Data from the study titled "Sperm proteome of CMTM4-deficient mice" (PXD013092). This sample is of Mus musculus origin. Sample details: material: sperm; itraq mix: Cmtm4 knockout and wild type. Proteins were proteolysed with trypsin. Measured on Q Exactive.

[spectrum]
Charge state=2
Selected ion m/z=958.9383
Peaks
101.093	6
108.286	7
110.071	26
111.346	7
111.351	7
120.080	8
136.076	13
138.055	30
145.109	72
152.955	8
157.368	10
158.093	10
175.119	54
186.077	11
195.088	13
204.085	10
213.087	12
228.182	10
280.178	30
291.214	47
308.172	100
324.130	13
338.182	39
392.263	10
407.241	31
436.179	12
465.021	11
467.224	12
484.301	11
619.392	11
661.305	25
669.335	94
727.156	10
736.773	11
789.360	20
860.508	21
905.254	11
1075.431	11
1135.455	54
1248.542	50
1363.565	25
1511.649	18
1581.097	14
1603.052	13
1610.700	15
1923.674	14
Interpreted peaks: y1 +R = 175.119, y2 +Y = 338.182, y3 +E = 467.224, y5 +HG = 661.305, y6 +Q = 789.360, y9 +GC(+57.02)E = 1135.455, y10 +I = 1248.542, y11 +D = 1363.565, b1 +(+144.10)-Y = 308.172, b2 +V = 407.241, b4 +FD = 669.335, y1-NH3 = 158.093, a1 = 280.178, int. HG = 195.088, int. HGE = 324.130, imm H = 110.071, imm F = 120.080, imm Y = 136.076, intact tag = 145.109
Rank 1: (+144.10)-YVFDIGC(+57.02)EQHGEYR 99%
Elemental formula: C82[13C]3H121N22[15N]O26S
Precursor mass error: -1.3 ppm
Share of listed intensity explained: 66%
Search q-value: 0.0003
Source protein: Radial spoke head 1 homolog (Rsph1, Q8VIG3)
Location: 174-187
Measured neutral mass: 1915.862 Da
Order not fixed by the main ion series: G6-E8, H10-G11